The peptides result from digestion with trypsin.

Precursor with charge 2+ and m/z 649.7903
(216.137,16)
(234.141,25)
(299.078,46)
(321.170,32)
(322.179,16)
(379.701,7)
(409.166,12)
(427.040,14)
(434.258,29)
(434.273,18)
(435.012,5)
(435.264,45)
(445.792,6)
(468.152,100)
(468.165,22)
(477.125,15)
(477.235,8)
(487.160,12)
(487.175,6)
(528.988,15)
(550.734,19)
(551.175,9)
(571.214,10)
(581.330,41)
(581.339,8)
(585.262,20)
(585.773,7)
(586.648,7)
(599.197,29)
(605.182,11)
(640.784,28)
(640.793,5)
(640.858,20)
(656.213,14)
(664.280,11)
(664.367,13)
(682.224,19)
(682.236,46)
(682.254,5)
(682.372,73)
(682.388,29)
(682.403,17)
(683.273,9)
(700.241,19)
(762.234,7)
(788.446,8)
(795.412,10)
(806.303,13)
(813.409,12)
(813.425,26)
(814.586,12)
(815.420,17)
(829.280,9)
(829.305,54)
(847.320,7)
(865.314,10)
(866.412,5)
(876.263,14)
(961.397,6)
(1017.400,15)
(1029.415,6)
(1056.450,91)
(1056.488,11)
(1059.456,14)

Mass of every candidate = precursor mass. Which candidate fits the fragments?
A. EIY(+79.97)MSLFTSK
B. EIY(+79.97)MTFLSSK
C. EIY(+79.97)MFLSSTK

The answer is EIY(+79.97)MTFLSSK, option B. Tally of matched b and y ions: 5 for A, 8 for B and 4 for C.

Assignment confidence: 99%
Peak annotations: 234.141 is y2, 321.170 is y3, 434.258 is y4, 581.330 is y5, 682.372 is y6, 813.425 is y7, 1056.450 is y8, 585.262 is y9++, 865.314 is b6, 216.137 is y2-H2O, 664.367 is y6-H2O, 795.412 is y7-H2O, 468.152 is b3-H2O, 599.197 is b4-H2O, 700.241 is b5-H2O, 847.320 is b6-H2O, 640.784 is parent-H2O++